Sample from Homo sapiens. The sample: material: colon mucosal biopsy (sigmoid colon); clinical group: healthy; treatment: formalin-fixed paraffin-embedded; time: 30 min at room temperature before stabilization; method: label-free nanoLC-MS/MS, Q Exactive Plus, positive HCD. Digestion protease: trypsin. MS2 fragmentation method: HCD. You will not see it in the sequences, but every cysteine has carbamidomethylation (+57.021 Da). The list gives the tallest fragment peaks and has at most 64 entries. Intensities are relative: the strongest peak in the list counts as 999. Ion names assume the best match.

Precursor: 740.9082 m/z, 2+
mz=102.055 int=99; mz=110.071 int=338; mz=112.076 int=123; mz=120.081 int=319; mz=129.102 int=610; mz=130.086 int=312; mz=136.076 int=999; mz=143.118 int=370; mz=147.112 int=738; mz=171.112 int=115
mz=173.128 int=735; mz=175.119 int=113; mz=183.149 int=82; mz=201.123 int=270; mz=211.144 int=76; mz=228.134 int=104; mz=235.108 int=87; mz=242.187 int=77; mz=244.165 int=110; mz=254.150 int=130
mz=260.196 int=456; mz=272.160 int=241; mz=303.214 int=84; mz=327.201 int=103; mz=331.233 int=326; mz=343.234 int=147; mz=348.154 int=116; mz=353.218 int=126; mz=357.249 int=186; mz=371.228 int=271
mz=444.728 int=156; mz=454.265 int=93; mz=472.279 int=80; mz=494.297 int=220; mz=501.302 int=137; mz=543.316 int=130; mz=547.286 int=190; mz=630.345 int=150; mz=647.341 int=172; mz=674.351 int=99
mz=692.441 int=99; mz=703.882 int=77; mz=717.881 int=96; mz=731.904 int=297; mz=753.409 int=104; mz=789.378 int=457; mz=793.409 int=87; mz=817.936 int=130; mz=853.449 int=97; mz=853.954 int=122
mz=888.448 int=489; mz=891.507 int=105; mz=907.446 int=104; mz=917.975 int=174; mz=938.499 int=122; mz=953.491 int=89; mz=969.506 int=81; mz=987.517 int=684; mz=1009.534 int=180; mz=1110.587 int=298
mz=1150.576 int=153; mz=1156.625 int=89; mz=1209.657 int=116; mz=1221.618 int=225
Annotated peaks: y1 147.112 | y2 260.196 | y3 331.233 | y4 494.297 | y8 938.499 | y9 1009.534 | y10 1110.587 | y11 1209.657 | b1 171.112 | b2 272.160 | b3 371.228 | b4 472.279 | b5 543.316 | b6 674.351 | b7 789.378 | b8 888.448 | b8²⁺ 444.728 | b9 987.517 | b10 1150.576 | b11 1221.618 | y1-H2O 129.102 | y1-NH3 130.086 | y2-H2O 242.187 | y10-NH3²⁺ 547.286 | y12-NH3²⁺ 647.341 | b2-H2O 254.150 | b3-H2O 353.218 | b4-H2O 454.265 | b9-H2O 969.506 | a1 143.118 | a2 244.165 | a3 343.234 | precursor-H2O²⁺ 731.904 | internal TV-CO 173.128 | internal TV 201.123 | internal YA 235.108 | imm. Y 136.076
Putative IDs:
  (+42.01)-KTVTAMDVVYALK: 99%
Precursor error: +0.8 ppm; Explained intensity: 75%; From protein: Histone H4 (H4C1, P62805); Residues: 80-92